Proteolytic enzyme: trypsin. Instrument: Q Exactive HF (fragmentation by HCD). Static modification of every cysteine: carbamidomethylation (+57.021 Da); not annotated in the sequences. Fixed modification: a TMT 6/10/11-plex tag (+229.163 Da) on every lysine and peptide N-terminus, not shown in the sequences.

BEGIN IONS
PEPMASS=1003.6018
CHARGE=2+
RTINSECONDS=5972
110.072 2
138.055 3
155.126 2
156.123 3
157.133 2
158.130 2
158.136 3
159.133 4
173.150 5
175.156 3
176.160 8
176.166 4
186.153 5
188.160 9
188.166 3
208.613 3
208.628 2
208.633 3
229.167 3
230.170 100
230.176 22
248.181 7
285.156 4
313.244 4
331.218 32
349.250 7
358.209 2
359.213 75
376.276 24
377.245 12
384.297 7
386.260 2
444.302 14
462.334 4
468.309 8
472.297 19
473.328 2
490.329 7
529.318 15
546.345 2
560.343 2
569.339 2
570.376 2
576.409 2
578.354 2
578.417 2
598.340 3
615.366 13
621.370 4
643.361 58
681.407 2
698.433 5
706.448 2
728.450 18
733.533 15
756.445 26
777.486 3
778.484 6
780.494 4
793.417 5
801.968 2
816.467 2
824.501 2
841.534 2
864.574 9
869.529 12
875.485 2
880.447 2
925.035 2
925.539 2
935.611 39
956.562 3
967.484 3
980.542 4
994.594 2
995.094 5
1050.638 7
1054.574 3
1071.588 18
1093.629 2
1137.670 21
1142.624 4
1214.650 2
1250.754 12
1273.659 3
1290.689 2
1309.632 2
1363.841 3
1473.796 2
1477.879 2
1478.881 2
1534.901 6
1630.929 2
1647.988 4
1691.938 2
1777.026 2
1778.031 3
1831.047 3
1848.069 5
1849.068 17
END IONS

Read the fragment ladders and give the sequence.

Given a precursor m/z of 1003.6018 and a charge of 2+, the neutral mass equals 2005.189 Da.

y series, read from the C-terminus, starting from water plus a proton (19.018):
y1 376.276: +357.258 = K(+229.16)
y2 733.533: +357.257 = K(+229.16)
y3 864.574: +131.041 = M
y4 935.611: +71.037 = A
y5 1050.638: +115.027 = D
y6 1137.670: +87.032 = S
y7 1250.754: +113.084 = L/I
y8 1363.841: +113.087 = L/I
y9 1477.879: +114.038 = N
y10 1534.901: +57.022 = G
y11 1647.988: +113.087 = L/I
How far from the last y ion to MH+? 358.21 = E with the terminal +229.16

b ladder from the N-terminus, baseline proton = 1.007:
b1 359.213: +358.206 = E with the terminal +229.16
b2 472.297: +113.084 = L/I
b3 529.318: +57.021 = G
b4 643.361: +114.043 = N
b5 756.445: +113.084 = L/I
b6 869.529: +113.084 = L/I
b7 956.562: +87.033 = S
b8 1071.588: +115.026 = D
b9 1142.624: +71.036 = A
b10 1273.659: +131.035 = M
b11 1630.929: +357.270 = K(+229.16)
(MH+ - H2O) less the final b ion: 357.26 = K(+229.16)

So the match is EIGNIISDAMKK, and its mass works out to 2005.185 Da. Caveat: nothing in these steps tells L from I.

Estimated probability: 0.99
Fragment matches: cleaved tag 230.170, internal-IGN 285.156, a1 331.218, b1 359.213, y1 376.276, a2 444.302, b2 472.297, b3 529.318, internal-AMK 560.343, y6^2 569.339, a4 615.366, b4 643.361, a5 728.450, y2 733.533, b5 756.445, y11^2 824.501, a6 841.534, y3 864.574, b6 869.529, y4 935.611, b7 956.562, parent-H2O^2 994.594, parent-NH3^2 995.094, y5 1050.638, b8 1071.588, y6 1137.670, b9 1142.624, y7 1250.754, b10 1273.659, y8 1363.841, y9 1477.879, y9 13C 1478.881, y10 1534.901, b11 1630.929, y11 1647.988